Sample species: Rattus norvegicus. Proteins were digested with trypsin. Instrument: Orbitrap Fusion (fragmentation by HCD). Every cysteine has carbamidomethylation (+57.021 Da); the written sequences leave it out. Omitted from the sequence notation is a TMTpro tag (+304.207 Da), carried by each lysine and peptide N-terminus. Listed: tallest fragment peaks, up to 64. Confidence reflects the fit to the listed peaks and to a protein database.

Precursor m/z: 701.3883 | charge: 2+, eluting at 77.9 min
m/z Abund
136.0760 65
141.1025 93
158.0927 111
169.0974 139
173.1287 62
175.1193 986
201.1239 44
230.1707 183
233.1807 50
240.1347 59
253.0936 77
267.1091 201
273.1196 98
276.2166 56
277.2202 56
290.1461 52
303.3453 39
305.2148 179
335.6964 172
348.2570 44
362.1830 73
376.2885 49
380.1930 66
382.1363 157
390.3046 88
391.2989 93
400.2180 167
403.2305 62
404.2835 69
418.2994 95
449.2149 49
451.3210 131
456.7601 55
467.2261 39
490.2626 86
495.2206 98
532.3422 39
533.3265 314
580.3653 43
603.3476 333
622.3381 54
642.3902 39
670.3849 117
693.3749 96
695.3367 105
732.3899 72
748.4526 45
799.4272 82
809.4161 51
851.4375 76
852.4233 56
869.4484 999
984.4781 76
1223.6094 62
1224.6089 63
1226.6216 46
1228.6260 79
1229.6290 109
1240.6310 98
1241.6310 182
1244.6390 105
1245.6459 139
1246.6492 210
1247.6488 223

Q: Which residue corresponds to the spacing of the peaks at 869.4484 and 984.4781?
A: Observed 115.0297, residue mass 115.0269, matched to aspartate (D).

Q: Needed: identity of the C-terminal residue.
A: Arginine, symbol R.

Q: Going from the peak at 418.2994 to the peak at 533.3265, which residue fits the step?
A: The gap is 115.0271, which matches aspartate (D), residue mass 115.0269.

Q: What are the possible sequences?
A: LDHELSLDR
Match confidence: secure, 99%
Other contenders: none found

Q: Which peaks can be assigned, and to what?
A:
158.0927 → y1-NH3
173.1287 → int. LS-CO
175.1193 → y1
201.1239 → int. LS
253.0936 → int. DH
267.1091 → int. HE
273.1196 → y2-NH3
290.1461 → y2
305.2148 → intact tag
362.1830 → int. HEL-H2O
380.1930 → int. HEL
382.1363 → int. DHE
390.3046 → a1
400.2180 → b4++
403.2305 → y3
418.2994 → b1
456.7601 → b5++
467.2261 → int. HELS
490.2626 → y4
495.2206 → int. DHEL
533.3265 → b2
603.3476 → y5
642.3902 → a3
670.3849 → b3
732.3899 → y6
799.4272 → b4
851.4375 → y7-H2O
852.4233 → y7-NH3
869.4484 → y7
984.4781 → y8

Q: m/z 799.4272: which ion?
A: It is b4 at m/z 799.4272: the first 4 residues (LDHE), charge 1+.